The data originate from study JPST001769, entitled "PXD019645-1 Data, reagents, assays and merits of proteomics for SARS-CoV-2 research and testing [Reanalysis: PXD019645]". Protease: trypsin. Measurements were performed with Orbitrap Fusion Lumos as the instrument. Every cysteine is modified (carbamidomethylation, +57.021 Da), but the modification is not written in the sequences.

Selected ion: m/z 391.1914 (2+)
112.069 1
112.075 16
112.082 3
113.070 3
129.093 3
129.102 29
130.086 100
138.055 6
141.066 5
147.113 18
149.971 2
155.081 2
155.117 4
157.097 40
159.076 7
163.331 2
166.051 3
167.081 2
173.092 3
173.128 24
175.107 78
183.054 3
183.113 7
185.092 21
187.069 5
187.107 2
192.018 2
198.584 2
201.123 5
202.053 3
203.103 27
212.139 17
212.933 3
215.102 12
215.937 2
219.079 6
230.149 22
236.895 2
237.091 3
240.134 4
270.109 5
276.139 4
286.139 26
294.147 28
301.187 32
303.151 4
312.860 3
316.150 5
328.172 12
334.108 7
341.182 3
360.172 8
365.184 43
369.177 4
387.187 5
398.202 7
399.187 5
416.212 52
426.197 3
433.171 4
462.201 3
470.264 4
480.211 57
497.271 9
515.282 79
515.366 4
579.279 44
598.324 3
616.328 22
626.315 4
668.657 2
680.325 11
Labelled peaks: 147.113 is y1, 294.147 is y2, 365.184 is y3, 480.211 is y4, 579.279 is y5, 680.325 is y6, 203.103 is b2, 129.102 is y1-H2O, 130.086 is y1-NH3, 230.149 is y2-CH4SO, 276.139 is y2-H2O, 301.187 is y3-CH4SO, 416.212 is y4-CH4SO, 462.201 is y4-H2O, 515.282 is y5-CH4SO, 616.328 is y6-CH4SO, 185.092 is b2-H2O, 399.187 is b4-H2O, 175.107 is a2, 159.076 is int DA-CO, 173.128 is int TV-CO, 183.113 is int TV-H2O, 187.069 is int DA, 187.107 is int VD-CO, 201.123 is int TV, 215.102 is int VD, 219.079 is int AM(ox), 286.139 is int VDA, 316.150 is int TVD, 334.108 is int DAM(ox), 387.187 is int TVDA, 433.171 is int VDAM(ox)
Top candidate: TTVDAM(ox)K
Confidence: 0.99
Mods: oxidation on M6 | Theoretical neutral mass: 780.3688 Da | Precursor mass error: -0.6 ppm | Bonds covered: 6 of 6 | Neutral mass: 780.368 Da